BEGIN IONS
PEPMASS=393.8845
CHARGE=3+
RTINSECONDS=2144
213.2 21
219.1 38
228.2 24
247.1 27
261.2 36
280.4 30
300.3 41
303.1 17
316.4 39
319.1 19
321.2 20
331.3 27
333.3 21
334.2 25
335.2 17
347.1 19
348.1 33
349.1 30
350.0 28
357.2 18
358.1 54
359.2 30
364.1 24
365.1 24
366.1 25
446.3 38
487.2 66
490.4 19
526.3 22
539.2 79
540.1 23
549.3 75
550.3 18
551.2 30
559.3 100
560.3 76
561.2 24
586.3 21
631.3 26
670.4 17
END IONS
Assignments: 331.3 y3 +LAK, 446.3 y4 +D, 631.3 y6 +AN, 316.4 y6^2, 526.3 y10^2, 549.3 b5, 550.3 b5+i
ID: KLSGYANDLAK (0.95)
Bonds covered: 4 of 10; Protein: Ferritin light chain (Fer2LCH, Q9VA83); Position in protein: 196-206; Organism: Drosophila melanogaster; Measured neutral mass: 1178.632 Da; Residues the ladder does not order: L2-Y5, A6-N7, L9-K11

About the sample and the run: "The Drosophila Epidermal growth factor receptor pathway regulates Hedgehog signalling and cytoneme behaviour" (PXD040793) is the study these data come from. The sample was obtained from Drosophila melanogaster. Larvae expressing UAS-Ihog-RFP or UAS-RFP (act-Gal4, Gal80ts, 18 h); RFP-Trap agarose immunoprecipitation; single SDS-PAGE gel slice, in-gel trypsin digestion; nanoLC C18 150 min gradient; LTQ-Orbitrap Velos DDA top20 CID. Sample conditions: material: whole larvae; genotype: act-Gal4, Gal80ts > UAS-Ihog-RFP; treatment: RFP-Trap pull-down of Ihog-RFP; time: 18 h transgene expression; extract: RFP-Trap immunoprecipitate. Protein cleavage by trypsin. Fragment spectra were generated by CID and measured on LTQ Orbitrap Velos. Fragment masses are of low resolution, good to about 0.5 m/z.